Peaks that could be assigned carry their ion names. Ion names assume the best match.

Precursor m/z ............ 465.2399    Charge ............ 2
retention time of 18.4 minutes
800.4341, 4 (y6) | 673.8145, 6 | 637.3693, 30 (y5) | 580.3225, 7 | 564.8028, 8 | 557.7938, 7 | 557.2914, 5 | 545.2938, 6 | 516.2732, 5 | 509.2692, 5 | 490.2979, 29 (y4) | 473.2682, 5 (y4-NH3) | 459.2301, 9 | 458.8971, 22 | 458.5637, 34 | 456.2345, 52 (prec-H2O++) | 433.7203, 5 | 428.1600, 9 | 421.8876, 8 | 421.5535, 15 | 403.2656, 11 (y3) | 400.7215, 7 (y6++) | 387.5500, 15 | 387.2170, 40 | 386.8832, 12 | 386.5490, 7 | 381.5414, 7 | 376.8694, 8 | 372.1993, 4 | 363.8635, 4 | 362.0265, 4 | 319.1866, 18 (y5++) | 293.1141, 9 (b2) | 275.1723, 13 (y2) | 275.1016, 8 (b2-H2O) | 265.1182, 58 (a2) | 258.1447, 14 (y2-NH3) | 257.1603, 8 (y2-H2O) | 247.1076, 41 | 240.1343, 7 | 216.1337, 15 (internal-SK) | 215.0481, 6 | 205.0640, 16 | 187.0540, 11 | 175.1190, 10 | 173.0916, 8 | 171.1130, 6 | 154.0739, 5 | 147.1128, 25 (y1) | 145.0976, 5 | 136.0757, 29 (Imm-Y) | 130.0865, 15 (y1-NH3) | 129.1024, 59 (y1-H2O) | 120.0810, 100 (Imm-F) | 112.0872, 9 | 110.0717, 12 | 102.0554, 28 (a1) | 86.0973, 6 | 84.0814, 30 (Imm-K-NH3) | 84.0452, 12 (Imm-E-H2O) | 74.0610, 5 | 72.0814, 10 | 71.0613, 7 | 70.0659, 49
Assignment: EYFSKQK (confidence 0.99)
Precursor mass error: -0.2 ppm; Protein: Peroxiredoxin-1 (PRDX1, Q06830); Organism: Homo sapiens; Measured neutral mass: 928.465 Da; Order taken from the database: none

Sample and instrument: Sample: Homo sapiens. The protease here was trypsin. Recorded with HCD fragmentation (instrument: Q Exactive HF-X).